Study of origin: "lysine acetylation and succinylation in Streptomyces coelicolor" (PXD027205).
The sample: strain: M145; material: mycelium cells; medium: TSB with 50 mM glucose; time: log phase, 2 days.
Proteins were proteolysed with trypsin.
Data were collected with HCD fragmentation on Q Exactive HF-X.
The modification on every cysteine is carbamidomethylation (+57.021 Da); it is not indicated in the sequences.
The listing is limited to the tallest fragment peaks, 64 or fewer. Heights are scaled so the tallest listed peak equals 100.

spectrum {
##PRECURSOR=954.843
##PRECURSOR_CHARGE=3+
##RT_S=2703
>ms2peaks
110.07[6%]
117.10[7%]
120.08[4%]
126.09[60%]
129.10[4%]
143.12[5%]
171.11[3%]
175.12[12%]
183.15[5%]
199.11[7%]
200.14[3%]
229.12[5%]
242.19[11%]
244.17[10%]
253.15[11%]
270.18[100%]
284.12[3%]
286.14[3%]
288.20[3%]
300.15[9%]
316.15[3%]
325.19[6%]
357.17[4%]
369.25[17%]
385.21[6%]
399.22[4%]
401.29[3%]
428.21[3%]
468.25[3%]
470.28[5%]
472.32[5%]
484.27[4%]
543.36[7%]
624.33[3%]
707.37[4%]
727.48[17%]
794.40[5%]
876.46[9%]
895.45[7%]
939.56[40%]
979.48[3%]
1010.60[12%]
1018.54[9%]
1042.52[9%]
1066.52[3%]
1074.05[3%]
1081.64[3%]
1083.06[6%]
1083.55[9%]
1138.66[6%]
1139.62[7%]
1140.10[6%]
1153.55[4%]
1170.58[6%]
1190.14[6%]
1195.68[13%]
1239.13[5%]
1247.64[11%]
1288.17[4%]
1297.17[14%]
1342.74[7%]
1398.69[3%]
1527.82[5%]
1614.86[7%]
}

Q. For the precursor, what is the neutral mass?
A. Evaluating 3 × (m/z − 1.00728) gives 2861.507 Da.

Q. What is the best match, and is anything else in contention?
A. VK[+42.0106]VDTLEGNLHSGQFGGAAPDALAALIR
Est. probability: 99%

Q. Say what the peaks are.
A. 175.12 is y(1) | 288.20 is y(2) | 401.29 is y(3) | 472.32 is y(4) | 543.36 is y(5) | 727.48 is y(7) | 939.56 is y(9) | 470.28 is y(9)++ | 1010.60 is y(10) | 1081.64 is y(11) | 1138.66 is y(12) | 1195.68 is y(13) | 1342.74 is y(14) | 1527.82 is y(16) | 1614.86 is y(17) | 876.46 is y(18)++ | 1018.54 is y(21)++ | 1083.06 is y(22)++ | 1247.64 is y(25)++ | 1297.17 is y(26)++ | 270.18 is b(2) | 369.25 is b(3) | 484.27 is b(4) | 1074.05 is y(22)-H2O++ | 1239.13 is y(25)-NH3++ | 253.15 is b(2)-NH3 | 242.19 is a(2) | 284.12 is internal APD | 300.15 is internal LEG | 316.15 is internal VDT | 385.21 is internal K[+42.0106]VD | 468.25 is internal PDALA | 110.07 is imm(H) | 120.08 is imm(F) | 126.09 is imm(K(ac)-NH3) | 143.12 is imm(K(ac)) | 1083.55 is y(22)++ isotope

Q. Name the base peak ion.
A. The annotation at m/z 270.18 is b(2), which stands for the first 2 residues (VK), charge 1+.

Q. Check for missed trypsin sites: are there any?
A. The peptide contains none.

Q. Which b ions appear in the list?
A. b2, b3 and b4.

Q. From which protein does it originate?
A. Peptidase (SCO1074, Q9K425), residues 206 to 233.